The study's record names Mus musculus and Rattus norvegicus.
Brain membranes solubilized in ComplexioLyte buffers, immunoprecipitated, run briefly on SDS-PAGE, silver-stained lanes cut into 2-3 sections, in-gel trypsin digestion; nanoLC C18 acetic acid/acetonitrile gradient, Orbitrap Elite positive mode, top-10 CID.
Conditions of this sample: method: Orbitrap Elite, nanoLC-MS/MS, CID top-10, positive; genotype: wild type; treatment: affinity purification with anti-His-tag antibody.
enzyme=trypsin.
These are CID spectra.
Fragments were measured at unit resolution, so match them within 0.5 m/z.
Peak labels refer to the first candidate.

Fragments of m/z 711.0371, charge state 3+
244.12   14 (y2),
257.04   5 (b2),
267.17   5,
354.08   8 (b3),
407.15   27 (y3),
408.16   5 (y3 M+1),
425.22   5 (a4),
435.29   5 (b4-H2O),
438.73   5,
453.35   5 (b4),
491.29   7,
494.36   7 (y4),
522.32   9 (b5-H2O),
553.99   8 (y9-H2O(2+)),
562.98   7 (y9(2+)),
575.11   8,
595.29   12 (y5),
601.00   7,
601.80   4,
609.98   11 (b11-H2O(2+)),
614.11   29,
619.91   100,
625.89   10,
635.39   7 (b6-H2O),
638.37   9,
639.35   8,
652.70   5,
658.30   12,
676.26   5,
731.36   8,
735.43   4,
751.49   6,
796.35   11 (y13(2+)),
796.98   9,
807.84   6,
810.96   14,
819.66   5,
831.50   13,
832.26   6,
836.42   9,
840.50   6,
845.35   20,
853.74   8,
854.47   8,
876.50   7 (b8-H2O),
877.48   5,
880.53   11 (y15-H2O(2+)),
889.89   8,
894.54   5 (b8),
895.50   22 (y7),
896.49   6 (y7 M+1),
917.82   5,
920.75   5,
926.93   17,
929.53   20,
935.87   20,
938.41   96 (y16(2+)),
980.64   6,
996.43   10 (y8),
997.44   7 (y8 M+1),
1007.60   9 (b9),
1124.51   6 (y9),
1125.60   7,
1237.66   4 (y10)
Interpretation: (+27.99)-LDPVSLQILQTWNTSYPK
Conf.: 85%
Alternatives: n/a
Molecular formula: C98H151N23O30 | Calculated monoisotopic mass: 2130.0997 Da | Backbone bonds with an ion: 12 of 17